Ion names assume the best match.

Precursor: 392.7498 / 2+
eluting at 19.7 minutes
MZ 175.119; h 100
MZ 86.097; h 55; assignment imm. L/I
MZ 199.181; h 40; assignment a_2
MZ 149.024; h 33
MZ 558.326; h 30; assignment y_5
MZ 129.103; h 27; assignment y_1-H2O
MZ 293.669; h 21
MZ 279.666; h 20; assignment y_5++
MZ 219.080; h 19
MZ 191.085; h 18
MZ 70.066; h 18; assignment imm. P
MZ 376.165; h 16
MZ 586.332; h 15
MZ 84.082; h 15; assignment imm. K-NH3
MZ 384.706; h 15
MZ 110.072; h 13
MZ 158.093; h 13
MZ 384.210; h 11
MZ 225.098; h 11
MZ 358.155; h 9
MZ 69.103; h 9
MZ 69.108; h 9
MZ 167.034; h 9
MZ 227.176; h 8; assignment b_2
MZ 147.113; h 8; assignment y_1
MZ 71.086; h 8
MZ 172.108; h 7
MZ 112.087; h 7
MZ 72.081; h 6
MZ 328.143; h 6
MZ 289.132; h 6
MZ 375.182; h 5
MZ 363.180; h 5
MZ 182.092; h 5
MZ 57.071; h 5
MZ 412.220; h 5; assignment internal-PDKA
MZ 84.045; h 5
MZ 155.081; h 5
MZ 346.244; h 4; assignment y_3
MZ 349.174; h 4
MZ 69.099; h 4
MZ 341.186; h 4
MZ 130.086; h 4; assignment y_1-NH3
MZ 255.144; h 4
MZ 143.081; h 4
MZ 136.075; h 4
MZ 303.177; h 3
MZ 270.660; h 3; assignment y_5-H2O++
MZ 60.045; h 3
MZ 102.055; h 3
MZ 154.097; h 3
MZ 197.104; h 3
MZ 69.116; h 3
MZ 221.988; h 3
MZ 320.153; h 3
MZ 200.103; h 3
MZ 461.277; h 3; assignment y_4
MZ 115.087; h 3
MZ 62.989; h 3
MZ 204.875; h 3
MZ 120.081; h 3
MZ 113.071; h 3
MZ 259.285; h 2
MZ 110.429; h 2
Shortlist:
1) LLPDKAK	medium

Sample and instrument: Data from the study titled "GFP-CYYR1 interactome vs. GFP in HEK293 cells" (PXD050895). Derived from Homo sapiens. Recorded for this sample: strain: HEK293; material: cell lysate; extract: GFP-Trap affinity pull-down. Digested with trypsin. Precursors were fragmented using HCD; instrument: Q Exactive HF-X.